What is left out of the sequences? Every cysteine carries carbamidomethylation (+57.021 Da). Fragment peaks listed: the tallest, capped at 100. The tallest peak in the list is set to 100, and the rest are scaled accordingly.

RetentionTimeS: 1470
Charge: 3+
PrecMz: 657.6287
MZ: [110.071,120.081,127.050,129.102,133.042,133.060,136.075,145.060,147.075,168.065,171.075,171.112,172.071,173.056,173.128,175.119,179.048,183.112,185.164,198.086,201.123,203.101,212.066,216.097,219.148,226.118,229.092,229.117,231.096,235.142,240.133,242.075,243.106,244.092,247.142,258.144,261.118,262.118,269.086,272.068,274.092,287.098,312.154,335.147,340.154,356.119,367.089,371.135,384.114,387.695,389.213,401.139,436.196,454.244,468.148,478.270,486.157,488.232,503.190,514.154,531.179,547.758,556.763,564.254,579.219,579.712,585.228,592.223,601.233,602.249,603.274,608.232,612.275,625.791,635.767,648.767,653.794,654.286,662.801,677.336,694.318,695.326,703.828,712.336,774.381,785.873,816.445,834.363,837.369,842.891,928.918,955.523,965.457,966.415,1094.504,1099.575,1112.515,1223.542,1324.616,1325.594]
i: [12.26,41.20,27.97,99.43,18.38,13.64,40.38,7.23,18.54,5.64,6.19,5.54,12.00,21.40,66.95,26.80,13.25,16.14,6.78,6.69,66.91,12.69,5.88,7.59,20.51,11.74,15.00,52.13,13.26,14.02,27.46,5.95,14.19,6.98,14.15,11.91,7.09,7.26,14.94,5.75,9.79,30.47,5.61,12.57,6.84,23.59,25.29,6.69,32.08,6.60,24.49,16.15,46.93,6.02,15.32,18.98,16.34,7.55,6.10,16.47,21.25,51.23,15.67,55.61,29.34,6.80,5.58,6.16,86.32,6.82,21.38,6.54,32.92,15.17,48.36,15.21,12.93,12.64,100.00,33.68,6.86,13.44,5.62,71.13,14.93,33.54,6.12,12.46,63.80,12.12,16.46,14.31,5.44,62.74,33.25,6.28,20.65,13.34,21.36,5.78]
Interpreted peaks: 175.119 -> y1 +R, 335.147 -> y2 +C, 436.196 -> y3 +T, 564.254 -> y4 +Q, 677.336 -> y5 +L, 837.369 -> y6 +C, 966.415 -> y7 +E, 1094.504 -> y8 +K, 547.758 -> y8²⁺, 1223.542 -> y9 +E, 612.275 -> y9²⁺, 1324.616 -> y10 +T, 662.801 -> y10²⁺, 712.336 -> y11²⁺ +V, 785.873 -> y12²⁺ +F, 842.891 -> y13²⁺ +N, 173.056 -> b2 +N[Deamidated]G, 287.098 -> b3 +N, 401.139 -> b4 +N, 603.274 -> y9-H2O²⁺, 653.794 -> y10-H2O²⁺, 654.286 -> y10-NH3²⁺, 703.828 -> y11-NH3²⁺, 269.086 -> b3-H2O, 384.114 -> b4-NH3, 531.179 -> b5-NH3, 145.060 -> a2, 172.071 -> int. GN, 173.128 -> int. VT-CO, 183.112 -> int. VT-H2O, 201.123 -> int. VT, 203.101 -> int. TE-CO, 219.148 -> int. FV-CO, 229.092 -> int. NN, 231.096 -> int. TE, 240.133 -> int. EK-H2O, 247.142 -> int. FV, 258.144 -> int. EK, 262.118 -> int. NF, 488.232 -> int. TEKE, 120.081 -> imm F, 133.042 -> imm C(cam)
Leading candidate: N[Deamidated]GNNFVTEKECLQTCR, tentative; or NGN[Deamidated]NFVTEKECLQTCR, tentative
The peaks do not settle the modification site.
Protein: Protein AMBP (AMBP, P02760) | Protein positions: 267-282 | Precursor neutral mass: 1969.864 Da

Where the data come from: The sample originates from Homo sapiens. Sample details: material: urine; clinical group: healthy; extract: protein fraction (ultrafiltration retentate, digested); fraction: fraction 3-5; method: LC-MS/MS, Q Exactive. Dissociation method: HCD.